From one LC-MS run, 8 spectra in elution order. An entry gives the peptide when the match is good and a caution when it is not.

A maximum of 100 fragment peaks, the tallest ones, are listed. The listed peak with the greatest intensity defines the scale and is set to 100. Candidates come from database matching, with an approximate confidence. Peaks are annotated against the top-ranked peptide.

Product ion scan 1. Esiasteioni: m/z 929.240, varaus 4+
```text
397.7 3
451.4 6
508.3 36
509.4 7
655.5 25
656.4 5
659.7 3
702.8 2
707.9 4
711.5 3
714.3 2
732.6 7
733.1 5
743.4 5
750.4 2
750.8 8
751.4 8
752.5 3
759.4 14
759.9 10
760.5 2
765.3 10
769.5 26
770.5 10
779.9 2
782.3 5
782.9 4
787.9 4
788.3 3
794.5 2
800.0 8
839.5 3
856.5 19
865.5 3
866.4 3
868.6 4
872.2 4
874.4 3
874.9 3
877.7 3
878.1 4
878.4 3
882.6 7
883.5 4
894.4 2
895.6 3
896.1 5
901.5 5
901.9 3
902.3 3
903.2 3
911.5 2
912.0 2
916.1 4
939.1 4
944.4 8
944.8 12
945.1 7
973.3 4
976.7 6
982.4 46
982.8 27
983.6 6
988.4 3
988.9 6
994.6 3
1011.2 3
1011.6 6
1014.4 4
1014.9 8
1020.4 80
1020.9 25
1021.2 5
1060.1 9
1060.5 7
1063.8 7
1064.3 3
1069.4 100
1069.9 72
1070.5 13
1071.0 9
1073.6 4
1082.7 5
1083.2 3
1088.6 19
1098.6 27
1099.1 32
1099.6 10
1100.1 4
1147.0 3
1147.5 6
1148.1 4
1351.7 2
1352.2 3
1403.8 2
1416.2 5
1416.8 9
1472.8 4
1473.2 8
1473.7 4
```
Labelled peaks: 451.4 is y1 +K(+304.21), 508.3 is y2 +G, 655.5 is y3 +F, 769.5 is y4 +N, 882.6 is y5 +L, 1011.6 is y6 +E, 1082.7 is y7 +A, 794.5 is b4, 1063.8 is b7 +LGV, 1069.9 is b16++, 1098.6 is b17++ +G, 765.3 is b18+++ +P, 944.8 is b24+++, 982.4 is b25+++ +L, 1020.4 is b26+++ +N, 1069.4 is b27+++ +F, 1088.6 is b28+++ +G, 759.4 is y12++ or b18-H2O+++, 509.4 is y2 isotope, 656.4 is y3 isotope, 770.5 is y4 isotope, 883.5 is y5 isotope
Suggested sequence: (+304.21)-RAFDLGVTHFDLANNYGPPPGSAELNFGK(+304.21) with an M+1 precursor
Confidence: confident, 98%
Alternative assignments: none
Protein match: Putative ion channel subunit (KY5_5152c, A0A291QED4)
Protein positions: 65-93
Neutral mass: 3712.931 Da (M+1 peak)

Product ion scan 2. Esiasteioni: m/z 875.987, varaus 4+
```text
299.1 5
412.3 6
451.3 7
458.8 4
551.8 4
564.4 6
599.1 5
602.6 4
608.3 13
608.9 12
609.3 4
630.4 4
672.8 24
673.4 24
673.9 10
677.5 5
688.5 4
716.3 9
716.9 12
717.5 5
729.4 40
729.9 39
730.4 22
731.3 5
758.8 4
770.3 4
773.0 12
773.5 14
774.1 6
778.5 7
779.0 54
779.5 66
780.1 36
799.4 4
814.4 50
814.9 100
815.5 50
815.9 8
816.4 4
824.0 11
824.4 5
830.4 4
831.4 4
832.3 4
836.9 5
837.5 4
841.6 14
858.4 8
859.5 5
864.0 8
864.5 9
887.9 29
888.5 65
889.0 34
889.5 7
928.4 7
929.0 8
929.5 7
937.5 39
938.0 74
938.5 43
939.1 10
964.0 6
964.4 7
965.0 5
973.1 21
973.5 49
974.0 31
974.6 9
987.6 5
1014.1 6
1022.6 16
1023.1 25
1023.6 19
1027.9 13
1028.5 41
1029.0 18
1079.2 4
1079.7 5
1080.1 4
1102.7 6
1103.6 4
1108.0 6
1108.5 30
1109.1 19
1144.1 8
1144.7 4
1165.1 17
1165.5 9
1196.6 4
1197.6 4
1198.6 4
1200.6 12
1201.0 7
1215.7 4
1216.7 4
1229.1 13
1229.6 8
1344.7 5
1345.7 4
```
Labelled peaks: 451.3 is y1 +K(+304.21), 564.4 is y2 +L, 677.5 is y3 +L, 814.4 is y4 +H, 716.3 is y11++, 773.0 is y12++ +L, 888.5 is y14++ +N(+0.98)D, 937.5 is y15++ +V, 973.1 is y16++ +A, 1022.6 is y17++ +V, 1079.2 is y18++ +I, 1200.6 is y20++ +IE, 602.6 is b3 +(+304.21)-ALL, 987.6 is b7, 1102.7 is b8 +D, 1215.7 is b9 +I, 608.3 is b9++, 1344.7 is b10 +E, 672.8 is b10++, 864.0 is b14++, 841.6 is b5-H2O, 1197.6 is b9-H2O, 1103.6 is b8 isotope, 1345.7 is b10 isotope
Suggested sequence: (+304.21)-ALLEQGADIEIVAVN(+0.98)DLGDTATTAHLLK(+304.21)
Confidence: probable, 90%
Alternative assignments: none
Neutral mass: 3499.919 Da

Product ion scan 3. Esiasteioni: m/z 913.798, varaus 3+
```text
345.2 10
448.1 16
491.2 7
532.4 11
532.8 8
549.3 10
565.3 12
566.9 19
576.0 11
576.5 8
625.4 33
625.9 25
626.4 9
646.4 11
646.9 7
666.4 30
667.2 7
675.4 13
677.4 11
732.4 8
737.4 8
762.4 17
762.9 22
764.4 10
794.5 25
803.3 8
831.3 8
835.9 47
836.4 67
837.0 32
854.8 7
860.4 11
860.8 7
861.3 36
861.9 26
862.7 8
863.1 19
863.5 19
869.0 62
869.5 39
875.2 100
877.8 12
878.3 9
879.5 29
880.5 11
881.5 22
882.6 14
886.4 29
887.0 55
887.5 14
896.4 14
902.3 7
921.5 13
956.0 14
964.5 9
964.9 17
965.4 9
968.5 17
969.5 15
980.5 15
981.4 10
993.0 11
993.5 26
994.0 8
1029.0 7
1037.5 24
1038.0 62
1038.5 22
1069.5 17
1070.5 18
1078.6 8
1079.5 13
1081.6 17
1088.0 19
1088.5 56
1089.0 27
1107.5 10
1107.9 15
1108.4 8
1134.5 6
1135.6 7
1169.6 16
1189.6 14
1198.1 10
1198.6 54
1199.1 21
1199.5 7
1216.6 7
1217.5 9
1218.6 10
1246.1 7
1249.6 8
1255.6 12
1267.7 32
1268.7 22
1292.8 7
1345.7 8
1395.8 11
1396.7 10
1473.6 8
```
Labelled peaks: 345.2 is y3 +NLV, 565.3 is y5 +GY, 666.4 is y6 +T, 737.4 is y7 +A, 794.5 is y8 +G, 881.5 is y9 +S, 968.5 is y10 +S, 1069.5 is y11 +T, 1216.6 is y12 +F, 675.4 is b4, 732.4 is b5 +G, 879.5 is b6 +F, 980.5 is b7 +T, 1081.6 is b8 +T, 1267.7 is b10 +SV, 1395.8 is b11 +Q, 762.9 is b12++ +Q, 836.4 is b13++ +F, 886.4 is b14++ +T, 1038.0 is b18++, 1088.5 is b19++ +T, 1198.6 is b21++ +GY, 491.2 is y4-NH3, 993.0 is b17-H2O++, 1246.1 is b22-H2O++, 576.5 is a3, 880.5 is b6 isotope, 882.6 is y9 isotope, 981.4 is b7 isotope, 1268.7 is b10 isotope, 1396.7 is b11 isotope
Suggested sequence: (+304.21)-LDAAGFTTSVQQFTSSGATGYNLV
Confidence: confident, 99%
Alternative assignments: none
Protein match: Aminopeptidase Y (Arg, Lys, Leu preference) (KY5_6276c, A0A291QII5)
Protein positions: 89-112
Neutral mass: 2738.372 Da
Specificity: one end was not made by the enzyme

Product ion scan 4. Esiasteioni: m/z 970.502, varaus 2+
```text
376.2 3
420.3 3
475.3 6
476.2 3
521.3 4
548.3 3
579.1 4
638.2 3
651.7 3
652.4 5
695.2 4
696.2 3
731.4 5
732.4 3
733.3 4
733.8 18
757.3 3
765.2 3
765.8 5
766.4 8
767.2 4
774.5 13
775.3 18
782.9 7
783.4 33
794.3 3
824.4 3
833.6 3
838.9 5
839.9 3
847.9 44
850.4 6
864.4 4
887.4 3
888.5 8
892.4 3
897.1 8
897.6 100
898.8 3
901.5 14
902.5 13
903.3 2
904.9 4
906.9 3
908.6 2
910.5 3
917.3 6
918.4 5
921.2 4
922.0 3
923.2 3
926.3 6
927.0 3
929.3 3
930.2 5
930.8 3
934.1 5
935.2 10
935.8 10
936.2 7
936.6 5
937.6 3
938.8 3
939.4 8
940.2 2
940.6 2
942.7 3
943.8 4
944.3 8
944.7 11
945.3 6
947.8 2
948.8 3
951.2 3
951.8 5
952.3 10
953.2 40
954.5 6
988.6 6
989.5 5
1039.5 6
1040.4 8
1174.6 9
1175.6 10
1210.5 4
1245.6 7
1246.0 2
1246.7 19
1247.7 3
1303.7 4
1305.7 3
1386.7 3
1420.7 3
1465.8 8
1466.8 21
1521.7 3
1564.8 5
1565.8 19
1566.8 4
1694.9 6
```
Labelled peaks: 376.2 is y3 +EVE, 475.3 is y4 +V, 638.2 is y5 +Y, 766.4 is y7 +AG, 952.3 is y8 +W, 1039.5 is y9 +S, 420.3 is b1 +(+304.21)-D, 521.3 is b2 +T, 731.4 is b4 +PL, 901.5 is b6 +GL, 988.6 is b7 +S, 1174.6 is b8 +W, 1245.6 is b9 +A, 1465.8 is b11 +GY, 1564.8 is b12 +V, 767.2 is y7 isotope
Suggested sequence: (+304.21)-DTPLGLSWAGYVEVE
Confidence: probable, 90%
Alternative assignments: none
Protein match: beta-N-acetylhexosaminidase (KY5_2925c, A0A291Q8Z3)
Protein positions: 430-444
Neutral mass: 1938.989 Da
Specificity: one end was not made by the enzyme

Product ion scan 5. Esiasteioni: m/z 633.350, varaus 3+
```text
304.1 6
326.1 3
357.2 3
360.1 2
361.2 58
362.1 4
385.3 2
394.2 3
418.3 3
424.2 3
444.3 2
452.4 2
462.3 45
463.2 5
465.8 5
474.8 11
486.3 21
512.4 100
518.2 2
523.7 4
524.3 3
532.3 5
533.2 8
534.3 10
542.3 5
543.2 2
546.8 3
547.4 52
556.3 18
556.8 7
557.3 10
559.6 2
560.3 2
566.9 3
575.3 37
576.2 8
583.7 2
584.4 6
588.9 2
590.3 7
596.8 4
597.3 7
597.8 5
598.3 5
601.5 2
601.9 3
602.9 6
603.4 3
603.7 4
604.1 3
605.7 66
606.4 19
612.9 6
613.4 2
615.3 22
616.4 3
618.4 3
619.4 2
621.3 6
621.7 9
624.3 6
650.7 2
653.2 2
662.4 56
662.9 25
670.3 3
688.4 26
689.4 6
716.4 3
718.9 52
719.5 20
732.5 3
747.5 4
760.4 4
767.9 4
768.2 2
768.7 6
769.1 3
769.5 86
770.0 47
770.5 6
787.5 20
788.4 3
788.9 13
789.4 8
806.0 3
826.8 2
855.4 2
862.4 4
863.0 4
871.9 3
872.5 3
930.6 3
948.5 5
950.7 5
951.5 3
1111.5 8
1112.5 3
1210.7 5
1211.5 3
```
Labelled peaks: 304.1 is y2 +ER, 361.2 is y3 +G, 462.3 is y4 +T, 575.3 is y5 +L, 688.4 is y6 +L, 787.5 is y7 +V, 394.2 is y7++, 418.3 is b1 +(+304.21)-L, 948.5 is b5, 474.8 is b5++, 1111.5 is b6 +Y, 556.3 is b6++, 1210.7 is b7 +V, 605.7 is b7++, 662.4 is b8++ +L, 718.9 is b9++ +L, 769.5 is b10++ +T, 930.6 is b5-H2O, 547.4 is b6-H2O++, 788.9 is b11-H2O++, 362.1 is y3 isotope, 463.2 is y4 isotope, 576.2 is y5 isotope, 689.4 is y6 isotope, 788.4 is y7 isotope, 1112.5 is b6 isotope
Suggested sequence: (+304.21)-LWQDTYVLLTGER
Confidence: confident, 99%
Alternative assignments: none
Protein match: Monooxygenase (KY5_6676, A0A291QJQ1)
Protein positions: 450-462
Neutral mass: 1897.028 Da
Specificity: one end was not made by the enzyme

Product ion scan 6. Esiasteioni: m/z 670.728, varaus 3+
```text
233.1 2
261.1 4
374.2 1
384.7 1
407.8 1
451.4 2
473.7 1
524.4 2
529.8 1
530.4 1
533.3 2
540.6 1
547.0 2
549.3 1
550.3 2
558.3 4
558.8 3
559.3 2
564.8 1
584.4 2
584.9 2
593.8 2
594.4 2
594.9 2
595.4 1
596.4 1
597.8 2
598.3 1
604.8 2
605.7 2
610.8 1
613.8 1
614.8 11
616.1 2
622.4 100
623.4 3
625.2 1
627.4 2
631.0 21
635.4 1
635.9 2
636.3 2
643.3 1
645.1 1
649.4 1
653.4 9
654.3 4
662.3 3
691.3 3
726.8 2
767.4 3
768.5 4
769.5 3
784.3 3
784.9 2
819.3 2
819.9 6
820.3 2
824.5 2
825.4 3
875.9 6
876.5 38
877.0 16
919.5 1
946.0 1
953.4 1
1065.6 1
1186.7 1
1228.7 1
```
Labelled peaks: 767.4 is y6, 533.3 is y10++, 597.8 is y11++ +E, 768.5 is y14++ +LDL, 558.3 is b8++, 622.4 is b10++ +AG, 653.4 is y5-NH3
Suggested sequence: (+304.21)-AVLDLELGAGPPLWVR
Confidence: likely, 80%
Alternative assignments: other, unlikely, 20%
Neutral mass: 2009.162 Da

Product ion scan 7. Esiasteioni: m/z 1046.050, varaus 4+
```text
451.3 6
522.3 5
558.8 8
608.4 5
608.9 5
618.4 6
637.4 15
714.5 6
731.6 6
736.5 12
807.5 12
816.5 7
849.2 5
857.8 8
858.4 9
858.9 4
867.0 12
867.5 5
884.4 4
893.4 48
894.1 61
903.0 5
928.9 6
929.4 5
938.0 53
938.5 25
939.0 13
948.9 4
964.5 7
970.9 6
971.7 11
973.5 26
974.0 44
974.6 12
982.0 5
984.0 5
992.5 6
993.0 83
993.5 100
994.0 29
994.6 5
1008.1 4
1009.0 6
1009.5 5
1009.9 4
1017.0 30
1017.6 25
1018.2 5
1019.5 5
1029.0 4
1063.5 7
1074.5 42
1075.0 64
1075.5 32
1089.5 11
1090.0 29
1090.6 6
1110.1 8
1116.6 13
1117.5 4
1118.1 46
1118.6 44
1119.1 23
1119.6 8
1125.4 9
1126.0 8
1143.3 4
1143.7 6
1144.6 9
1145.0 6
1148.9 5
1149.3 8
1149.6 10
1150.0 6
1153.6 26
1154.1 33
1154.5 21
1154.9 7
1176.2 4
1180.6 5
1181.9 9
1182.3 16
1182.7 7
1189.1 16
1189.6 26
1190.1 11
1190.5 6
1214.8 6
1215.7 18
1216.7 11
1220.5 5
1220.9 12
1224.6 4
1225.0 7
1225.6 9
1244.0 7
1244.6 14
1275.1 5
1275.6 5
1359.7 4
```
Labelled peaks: 451.3 is y1 +K(+304.21), 522.3 is y2 +A, 1089.5 is y19++, 1181.9 is y21++ +QG, 1225.6 is y22++ +S, 1063.5 is b8, 867.0 is b14++, 1118.6 is b19++, 1154.1 is b20++ +A, 1189.1 is b21++ +A, 1224.6 is b22++ +A, 1144.6 is b20-H2O++, 1215.7 is b22-H2O++, 736.5 is a5, 1149.6 is a9
Suggested sequence: (+304.21)-SGLN(+0.98)SSVINQRLSASQGDDAAAVTTDTNLGPAELAK(+304.21)
Confidence: possible, 55%
Alternative assignments: (+304.21)-SGLNSSVIN(+0.98)QRLSASQGDDAAAVTTDTNLGPAELAK(+304.21), unlikely, 20%; (+304.21)-SGLNSSVINQ(+0.98)RLSASQGDDAAAVTTDTNLGPAELAK(+304.21), unlikely, 10%; other, unlikely, 15%
The doubt is over which residue is modified.
Neutral mass: 4180.171 Da

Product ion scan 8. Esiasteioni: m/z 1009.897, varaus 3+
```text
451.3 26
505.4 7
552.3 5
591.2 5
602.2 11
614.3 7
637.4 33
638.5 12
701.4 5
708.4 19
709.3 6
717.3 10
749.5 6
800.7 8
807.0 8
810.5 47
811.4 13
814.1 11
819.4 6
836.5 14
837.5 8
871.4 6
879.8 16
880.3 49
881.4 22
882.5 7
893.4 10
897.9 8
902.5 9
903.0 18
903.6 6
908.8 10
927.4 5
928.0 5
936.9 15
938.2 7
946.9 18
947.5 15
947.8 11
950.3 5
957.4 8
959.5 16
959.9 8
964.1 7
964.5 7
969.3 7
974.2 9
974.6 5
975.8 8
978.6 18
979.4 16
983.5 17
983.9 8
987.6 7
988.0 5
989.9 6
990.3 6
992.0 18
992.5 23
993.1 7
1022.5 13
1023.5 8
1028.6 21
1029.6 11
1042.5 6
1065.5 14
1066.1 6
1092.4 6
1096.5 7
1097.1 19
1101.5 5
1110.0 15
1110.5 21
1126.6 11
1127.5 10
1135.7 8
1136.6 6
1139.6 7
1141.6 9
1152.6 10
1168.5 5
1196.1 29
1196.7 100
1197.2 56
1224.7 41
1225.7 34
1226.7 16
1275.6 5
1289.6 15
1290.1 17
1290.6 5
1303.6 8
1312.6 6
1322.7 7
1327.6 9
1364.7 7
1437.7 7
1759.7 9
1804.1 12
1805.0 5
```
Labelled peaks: 451.3 is y1 +K(+304.21), 637.4 is y2 +W, 708.4 is y3 +A, 836.5 is y4 +Q, 1022.5 is y5 +W, 1135.7 is y6 +L, 1804.1 is y12, 903.0 is y12++, 505.4 is b2 +(+304.21)-VT, 602.2 is b3 +P, 701.4 is b4 +V, 1028.6 is b7 +VNN, 1224.7 is b9 +PV, 897.9 is b14++, 946.9 is b15++ +V, 1096.5 is b17++ +LW, 1196.1 is b19++ +QA, 1289.6 is b20++ +W, 819.4 is y4-NH3, 638.5 is y2 isotope, 709.3 is y3 isotope, 837.5 is y4 isotope, 1023.5 is y5 isotope, 1029.6 is b7 isotope, 1136.6 is y6 isotope, 1225.7 is b9 isotope, 1805.0 is y12 isotope
Suggested sequence: (+304.21)-VTPVVNNPVPDLDEVLWQAWK(+304.21)
Confidence: confident, 99%
Alternative assignments: none
Protein match: Putative restriction endonuclease domain-containing protein (KY5_3333c, A0A291Q9G7)
Protein positions: 8-28
Neutral mass: 3026.669 Da
Specificity: one end was not made by the enzyme

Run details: Species: Streptomyces formicae. Conditions of this sample: material: whole-cell biomass; medium: SFM agar; time: 5 days growth. Enzyme used for proteolysis: trypsin. Spectra from Orbitrap Eclipse, fragmentation method CID. Fragment masses are of low resolution, good to about 0.5 m/z.